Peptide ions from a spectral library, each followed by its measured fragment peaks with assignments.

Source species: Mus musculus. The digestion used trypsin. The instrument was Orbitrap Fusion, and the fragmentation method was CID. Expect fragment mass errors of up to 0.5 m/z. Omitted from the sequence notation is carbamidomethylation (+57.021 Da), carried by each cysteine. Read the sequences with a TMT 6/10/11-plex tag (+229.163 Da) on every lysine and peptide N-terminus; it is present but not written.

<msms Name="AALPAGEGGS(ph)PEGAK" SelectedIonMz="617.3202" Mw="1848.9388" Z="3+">
<mz>365.76 376.22 447.28 449.22 477.61 485.31 504.37 506.33 511.98 570.70 578.92 584.79 585.64 599.43 611.36 625.14 633.35 653.61 673.92 683.53 689.01 702.31 730.50 738.03 839.57 1022.55 1023.49 1120.45 1121.53</mz>
<ab>14 8 2 1 2 4 5 3 3 1 7 100 3 3 2 2 1 4 1 3 2 2 3 8 3 3 2 3 1</ab>
<annotation>"y5 2+" "y1" "y2" "" "" "b3" "y3" "y8 2+" "b10-H3PO4 2+" "" "" "p-H3PO4 3+" "" "y10 2+" "" "b12-H3PO4 2+" "y4" "" "" "y12 2+" "" "b13 2+" "y5" "b14 2+" "b7" "b10-H3PO4" "b10-H3PO4 13C" "b10" "b10 13C"</annotation>
</msms>
Chance of being right: 99%